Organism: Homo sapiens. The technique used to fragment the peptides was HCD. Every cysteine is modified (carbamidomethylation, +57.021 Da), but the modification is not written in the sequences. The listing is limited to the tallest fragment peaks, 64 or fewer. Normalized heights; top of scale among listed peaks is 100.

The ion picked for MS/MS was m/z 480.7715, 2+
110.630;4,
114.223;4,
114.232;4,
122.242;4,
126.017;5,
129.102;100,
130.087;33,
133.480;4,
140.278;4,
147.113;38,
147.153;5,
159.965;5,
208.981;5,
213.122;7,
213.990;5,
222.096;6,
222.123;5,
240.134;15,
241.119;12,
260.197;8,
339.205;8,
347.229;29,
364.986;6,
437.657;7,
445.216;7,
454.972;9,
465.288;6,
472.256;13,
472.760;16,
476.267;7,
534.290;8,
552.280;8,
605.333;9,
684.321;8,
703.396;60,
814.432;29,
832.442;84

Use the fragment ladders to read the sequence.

With m/z 480.7715 and charge 2+, the precursor has a neutral mass of 959.528 Da.

y ions in order from the C-terminus, measured from water plus a proton (19.018):
y1 147.113: +128.095 = K
y2 260.197: +113.084 = L/I
y3 347.229: +87.032 = S
y4 476.267: +129.038 = E
y6 703.396: +227.129 = a gap, perhaps A + R, or L/I + N, or Q + V
y7 832.442: +129.046 = E
Final y -> MH+: 128.09 = K

From these steps alone: KE{227.129}ESLK. L stands for leucine or isoleucine, which have the same mass.

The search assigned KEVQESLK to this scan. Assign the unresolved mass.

VQ accounts for the 227.129 gap (calc. 227.127).
The peptide's calculated mass is 959.529 Da.

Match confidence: 99%
Fragment annotation:
| m/z | ion |
|---|---|
| 147.11 | y1 |
| 260.20 | y2 |
| 347.23 | y3 |
| 476.27 | y4 |
| 703.40 | y6 |
| 832.44 | y7 |
| 814.43 | b7 |
| 129.10 | y1-H2O |
| 130.09 | y1-NH3 |
| 240.13 | b2-H2O |
| 241.12 | b2-NH3 |
| 339.21 | b3-H2O |
| 684.32 | b6-NH3 |
| 472.26 | precursor-NH3++ |
| 472.76 | precursor-NH3++ 13C |